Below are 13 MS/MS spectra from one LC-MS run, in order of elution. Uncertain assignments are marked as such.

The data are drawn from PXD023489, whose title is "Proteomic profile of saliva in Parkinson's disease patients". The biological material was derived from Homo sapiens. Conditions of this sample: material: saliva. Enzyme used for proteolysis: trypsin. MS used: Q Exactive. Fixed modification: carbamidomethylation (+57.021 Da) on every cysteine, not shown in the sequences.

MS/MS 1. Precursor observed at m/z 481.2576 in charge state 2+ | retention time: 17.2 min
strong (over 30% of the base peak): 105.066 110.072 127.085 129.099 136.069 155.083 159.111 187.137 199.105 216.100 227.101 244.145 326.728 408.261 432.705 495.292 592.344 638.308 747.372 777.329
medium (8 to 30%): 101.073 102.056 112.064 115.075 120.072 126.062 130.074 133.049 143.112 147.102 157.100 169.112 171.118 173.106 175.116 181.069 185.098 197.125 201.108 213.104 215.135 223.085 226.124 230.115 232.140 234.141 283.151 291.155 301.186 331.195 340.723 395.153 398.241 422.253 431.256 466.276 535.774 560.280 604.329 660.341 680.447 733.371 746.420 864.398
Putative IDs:
1) TLSGNQSVR - 0.30
2) TLSIWDAR - 0.10
3) other - 0.60
Another sequence also explains some of the peaks.
Observed mass: 960.501 Da
Fragment matches for the first candidate: 175.116 = y1 | 197.125 = b2-18 | 215.135 = b2 | 660.341 = y6 | 747.372 = y7

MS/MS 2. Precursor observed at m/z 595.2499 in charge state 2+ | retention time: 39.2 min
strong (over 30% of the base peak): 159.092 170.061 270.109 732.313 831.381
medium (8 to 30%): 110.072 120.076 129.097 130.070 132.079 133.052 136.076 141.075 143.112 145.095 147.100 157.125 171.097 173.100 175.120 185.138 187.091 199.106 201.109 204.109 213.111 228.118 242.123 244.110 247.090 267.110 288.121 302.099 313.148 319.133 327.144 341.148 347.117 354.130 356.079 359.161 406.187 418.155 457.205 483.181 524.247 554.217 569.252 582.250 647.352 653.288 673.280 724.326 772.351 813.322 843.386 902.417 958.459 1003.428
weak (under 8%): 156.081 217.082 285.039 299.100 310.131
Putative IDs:
1) WCAVSEHEAT - 0.85
2) other - 0.15
Monoisotopic mass: 1188.4870 Da; Mass error: -1.4 ppm; Source protein: Serotransferrin (TF, P02787); Protein's organism: Homo sapiens; Observed mass: 1188.485 Da
Fragment matches: 110.072 = Imm-H | 159.092 = Imm-W | 347.117 = b2 | 418.155 = b3 | 457.205 = y4 | 483.181 = internal SEHE | 673.280 = y6 | 772.351 = y7 | 843.386 = y8

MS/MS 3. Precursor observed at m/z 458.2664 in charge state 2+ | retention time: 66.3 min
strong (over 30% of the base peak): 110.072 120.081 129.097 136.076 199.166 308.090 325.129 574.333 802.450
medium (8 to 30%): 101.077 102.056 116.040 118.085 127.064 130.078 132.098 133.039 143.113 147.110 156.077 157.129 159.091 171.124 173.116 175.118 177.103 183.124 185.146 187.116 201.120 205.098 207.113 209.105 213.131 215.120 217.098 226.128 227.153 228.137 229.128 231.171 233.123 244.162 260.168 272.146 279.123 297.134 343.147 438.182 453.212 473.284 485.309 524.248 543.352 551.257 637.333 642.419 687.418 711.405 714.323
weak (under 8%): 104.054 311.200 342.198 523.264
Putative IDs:
1) LDITGQLR - 0.80
2) other - 0.20
Observed mass: 914.518 Da
Fragment matches: 175.118 = y1 | 201.120 = a2 | 342.198 = b3 | 473.284 = y4 | 574.333 = y5 | 687.418 = y6 | 802.450 = y7

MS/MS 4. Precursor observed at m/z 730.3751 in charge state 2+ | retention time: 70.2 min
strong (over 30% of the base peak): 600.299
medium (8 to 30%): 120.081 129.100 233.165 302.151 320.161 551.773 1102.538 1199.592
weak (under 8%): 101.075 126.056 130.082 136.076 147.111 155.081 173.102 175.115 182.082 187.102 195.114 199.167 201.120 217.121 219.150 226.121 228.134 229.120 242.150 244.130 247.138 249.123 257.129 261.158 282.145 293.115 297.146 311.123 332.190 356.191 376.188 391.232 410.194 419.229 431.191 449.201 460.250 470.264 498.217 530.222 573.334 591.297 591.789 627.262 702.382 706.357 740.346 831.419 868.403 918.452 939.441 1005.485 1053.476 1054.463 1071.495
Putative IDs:
1) LFPPSSEELQANK - 0.99
Monoisotopic mass: 1458.7355 Da; Mass error: +0.1 ppm; Observed mass: 1458.736 Da
Fragment matches: 120.081 = Imm-F | 147.111 = y1 | 195.114 = internal PP | 233.165 = a2 | 242.150 = internal LQ | 244.130 = y2-17 | 261.158 = b2 | 282.145 = internal PPS | 332.190 = y3 | 460.250 = y4 | 498.217 = internal PPSSE | 551.773 = y10^2 | 573.334 = y5 | 591.297 = y11-18^2 | 591.789 = y11-17^2 | 600.299 = y11^2 | 627.262 = internal PPSSEE | 702.382 = y6 | 831.419 = y7 | 918.452 = y8 | 1005.485 = y9 | 1102.538 = y10 | 1199.592 = b11

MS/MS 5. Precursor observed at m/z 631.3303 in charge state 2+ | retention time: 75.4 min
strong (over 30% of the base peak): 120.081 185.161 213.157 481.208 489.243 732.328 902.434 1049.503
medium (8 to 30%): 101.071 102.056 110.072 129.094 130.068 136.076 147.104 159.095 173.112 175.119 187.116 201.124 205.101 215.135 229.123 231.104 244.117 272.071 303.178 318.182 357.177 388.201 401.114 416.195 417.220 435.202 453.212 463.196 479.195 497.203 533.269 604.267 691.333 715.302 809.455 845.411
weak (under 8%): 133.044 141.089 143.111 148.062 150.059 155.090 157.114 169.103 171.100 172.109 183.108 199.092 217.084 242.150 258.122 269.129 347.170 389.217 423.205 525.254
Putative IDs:
1) VIFGIQDGEQR - 0.99
Monoisotopic mass: 1260.6463 Da; Mass error: -0.2 ppm; Source protein: Complement C3 (C3, P01024); Protein's organism: Homo sapiens; Observed mass: 1260.646 Da
Fragment matches: 101.071 = Imm-Q | 102.056 = Imm-E | 120.081 = Imm-F | 175.119 = y1 | 242.150 = internal IQ | 303.178 = y2 | 318.182 = internal IFG | 357.177 = internal IQD | 489.243 = y4 | 525.254 = y9^2 | 604.267 = y5 | 715.302 = y6-17 | 732.328 = y6 | 845.411 = y7 | 902.434 = y8 | 1049.503 = y9

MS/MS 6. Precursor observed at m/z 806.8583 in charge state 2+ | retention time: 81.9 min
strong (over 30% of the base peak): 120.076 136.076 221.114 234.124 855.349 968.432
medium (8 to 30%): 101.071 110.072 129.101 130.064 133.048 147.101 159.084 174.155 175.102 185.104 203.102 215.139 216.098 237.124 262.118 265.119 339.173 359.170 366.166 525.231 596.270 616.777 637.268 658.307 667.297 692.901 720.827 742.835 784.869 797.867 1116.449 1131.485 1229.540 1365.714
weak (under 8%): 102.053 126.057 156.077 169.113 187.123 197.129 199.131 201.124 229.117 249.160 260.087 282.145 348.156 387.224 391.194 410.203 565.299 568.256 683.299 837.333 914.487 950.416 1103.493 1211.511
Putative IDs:
1) NFPPSQDASGDLYTT - 0.80
2) other - 0.20
Observed mass: 1611.702 Da
Fragment matches: 101.071 = Imm-Q | 102.053 = y1-18 | 136.076 = Imm-Y | 203.102 = y2-18 | 216.098 = internal ASG | 221.114 = y2 | 234.124 = a2 | 260.087 = internal SGD | 262.118 = b2 | 282.145 = internal PPS | 359.170 = b3 | 366.166 = y3-18 | 410.203 = internal PPSQ | 525.231 = internal PPSQD | 596.270 = internal PPSQDA | 1116.449 = b11 | 1229.540 = b12

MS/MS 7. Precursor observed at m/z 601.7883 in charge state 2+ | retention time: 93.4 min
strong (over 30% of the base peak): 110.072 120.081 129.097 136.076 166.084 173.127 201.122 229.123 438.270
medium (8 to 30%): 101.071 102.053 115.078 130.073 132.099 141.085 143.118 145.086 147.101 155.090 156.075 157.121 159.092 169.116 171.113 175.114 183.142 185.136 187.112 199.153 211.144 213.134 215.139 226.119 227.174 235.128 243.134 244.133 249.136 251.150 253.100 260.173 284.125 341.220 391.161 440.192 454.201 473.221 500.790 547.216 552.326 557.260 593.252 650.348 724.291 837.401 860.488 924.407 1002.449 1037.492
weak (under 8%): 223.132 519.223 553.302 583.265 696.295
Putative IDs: none found
Observed mass: 1201.562 Da

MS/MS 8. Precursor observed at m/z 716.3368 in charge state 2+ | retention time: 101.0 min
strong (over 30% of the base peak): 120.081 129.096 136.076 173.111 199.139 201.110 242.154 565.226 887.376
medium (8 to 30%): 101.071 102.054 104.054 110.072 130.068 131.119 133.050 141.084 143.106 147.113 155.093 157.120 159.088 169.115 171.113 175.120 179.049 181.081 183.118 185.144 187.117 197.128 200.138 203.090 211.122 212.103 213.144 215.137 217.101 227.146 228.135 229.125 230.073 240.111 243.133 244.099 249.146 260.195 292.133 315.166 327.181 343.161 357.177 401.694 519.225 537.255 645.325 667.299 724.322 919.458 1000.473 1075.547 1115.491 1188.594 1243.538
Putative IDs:
1) HATGNWGYLDQVA - 0.70
2) other - 0.30
Observed mass: 1430.659 Da
Fragment matches: 101.071 = Imm-Q | 110.072 = Imm-H | 136.076 = Imm-Y | 171.113 = y2-18 | 667.299 = b6 | 724.322 = b7 | 887.376 = b8 | 1000.473 = b9 | 1115.491 = b10 | 1243.538 = b11

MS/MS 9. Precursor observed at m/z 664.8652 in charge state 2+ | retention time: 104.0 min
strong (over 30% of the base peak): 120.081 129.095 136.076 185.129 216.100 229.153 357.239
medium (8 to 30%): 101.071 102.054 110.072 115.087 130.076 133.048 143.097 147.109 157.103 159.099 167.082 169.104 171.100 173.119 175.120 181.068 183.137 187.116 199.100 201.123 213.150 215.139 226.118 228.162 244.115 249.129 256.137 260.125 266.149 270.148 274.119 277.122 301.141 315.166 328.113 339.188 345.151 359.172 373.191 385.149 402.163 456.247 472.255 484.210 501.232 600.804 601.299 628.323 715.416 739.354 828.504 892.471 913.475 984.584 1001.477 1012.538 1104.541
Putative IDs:
1) TNEGVLCVVKPL - 0.99
Monoisotopic mass: 1327.7170 Da; Mass error: -0.8 ppm; Observed mass: 1327.716 Da
Fragment matches: 102.054 = Imm-E | 216.100 = b2 | 229.153 = y2 | 328.113 = b3-17 | 402.163 = b4 | 484.210 = b5-17 | 501.232 = b5 | 715.416 = y6 | 828.504 = y7 | 984.584 = y9

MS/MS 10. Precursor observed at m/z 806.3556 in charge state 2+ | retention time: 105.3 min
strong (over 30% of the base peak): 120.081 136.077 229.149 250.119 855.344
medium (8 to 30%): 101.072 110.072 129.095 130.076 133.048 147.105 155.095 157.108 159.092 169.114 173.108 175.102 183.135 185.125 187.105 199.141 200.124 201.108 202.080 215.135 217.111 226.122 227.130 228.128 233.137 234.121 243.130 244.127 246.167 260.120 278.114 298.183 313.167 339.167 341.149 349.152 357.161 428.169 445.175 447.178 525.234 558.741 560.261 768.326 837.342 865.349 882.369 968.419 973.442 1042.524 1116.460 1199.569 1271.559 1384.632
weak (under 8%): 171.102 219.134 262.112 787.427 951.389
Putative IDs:
1) NYPENTYYSNFIS - 0.35
2) other - 0.65
Observed mass: 1610.697 Da
Fragment matches: 120.081 = Imm-F | 136.077 = Imm-Y | 219.134 = y2 | 250.119 = a2 | 278.114 = b2 | 341.149 = internal PEN | 349.152 = internal SNF | 357.161 = b3-18 | 865.349 = b7-17 | 882.369 = b7

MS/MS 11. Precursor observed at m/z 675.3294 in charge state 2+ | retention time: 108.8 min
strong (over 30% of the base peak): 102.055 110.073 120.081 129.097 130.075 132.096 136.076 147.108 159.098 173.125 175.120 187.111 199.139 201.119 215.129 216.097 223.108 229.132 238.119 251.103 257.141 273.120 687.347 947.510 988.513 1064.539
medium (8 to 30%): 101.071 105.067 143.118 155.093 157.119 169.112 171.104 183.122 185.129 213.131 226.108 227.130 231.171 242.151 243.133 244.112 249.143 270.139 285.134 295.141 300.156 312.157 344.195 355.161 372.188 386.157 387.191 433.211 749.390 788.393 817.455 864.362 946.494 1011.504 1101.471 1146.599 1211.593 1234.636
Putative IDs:
1) SQGVFQCGPASVI - 0.75
2) other - 0.25
Observed mass: 1348.644 Da
Fragment matches: 101.071 = Imm-Q | 120.081 = Imm-F | 216.097 = b2 | 231.171 = y2 | 273.120 = b3 | 344.195 = a4 | 355.161 = b4-17 | 372.188 = b4 | 864.362 = b8 | 1101.471 = b11-18

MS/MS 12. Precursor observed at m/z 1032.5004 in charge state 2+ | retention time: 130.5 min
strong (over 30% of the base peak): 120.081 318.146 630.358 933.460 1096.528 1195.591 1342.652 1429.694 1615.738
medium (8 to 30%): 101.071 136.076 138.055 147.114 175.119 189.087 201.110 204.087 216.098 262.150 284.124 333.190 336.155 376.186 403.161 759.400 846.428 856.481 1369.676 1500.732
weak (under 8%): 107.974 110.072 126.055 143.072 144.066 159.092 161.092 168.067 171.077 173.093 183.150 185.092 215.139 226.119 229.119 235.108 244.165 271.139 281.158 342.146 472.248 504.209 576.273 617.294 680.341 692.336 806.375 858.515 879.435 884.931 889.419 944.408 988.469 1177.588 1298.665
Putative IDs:
1) TSFLDASFVYSSEPSLASR - 0.99
Monoisotopic mass: 2062.9848 Da; Mass error: +0.7 ppm; Source protein: Lactoperoxidase (LPO, P22079); Protein's organism: Homo sapiens; Observed mass: 2062.986 Da
Fragment matches: 120.081 = Imm-F | 136.076 = Imm-Y | 161.092 = a2 | 171.077 = b2-18 | 175.119 = y1 | 185.092 = internal PS | 189.087 = b2 | 229.119 = internal LD | 235.108 = internal SF | 262.150 = y2 | 318.146 = b3-18 | 333.190 = y3 | 336.155 = b3 | 376.186 = internal FLD | 617.294 = b6-18 | 630.358 = y6 | 759.400 = y7 | 846.428 = y8 | 933.460 = y9 | 1096.528 = y10 | 1177.588 = y11-18 | 1195.591 = y11 | 1342.652 = y12 | 1429.694 = y13 | 1500.732 = y14 | 1615.738 = y15

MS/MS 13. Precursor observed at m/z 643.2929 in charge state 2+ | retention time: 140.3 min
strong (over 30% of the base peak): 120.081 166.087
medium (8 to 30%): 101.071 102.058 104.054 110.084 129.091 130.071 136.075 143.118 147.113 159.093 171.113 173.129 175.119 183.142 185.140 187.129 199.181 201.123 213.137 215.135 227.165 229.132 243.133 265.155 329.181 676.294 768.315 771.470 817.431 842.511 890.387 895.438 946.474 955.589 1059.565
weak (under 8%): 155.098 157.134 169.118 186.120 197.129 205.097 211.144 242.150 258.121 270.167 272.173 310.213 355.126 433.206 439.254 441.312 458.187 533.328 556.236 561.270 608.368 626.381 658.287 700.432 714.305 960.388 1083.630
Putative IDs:
1) FGVEQDVDMVF - 0.99
Monoisotopic mass: 1284.5696 Da; Mass error: +1.2 ppm; Source protein: Pyruvate kinase PKM (PKM, P14618); Protein's organism: Homo sapiens; Observed mass: 1284.571 Da
Fragment matches: 101.071 = Imm-Q | 104.054 = Imm-M | 120.081 = Imm-F | 166.087 = y1 | 205.097 = b2 | 265.155 = y2 | 433.206 = b4 | 458.187 = internal QDVD | 561.270 = b5 | 658.287 = b6-18 | 676.294 = b6 | 890.387 = b8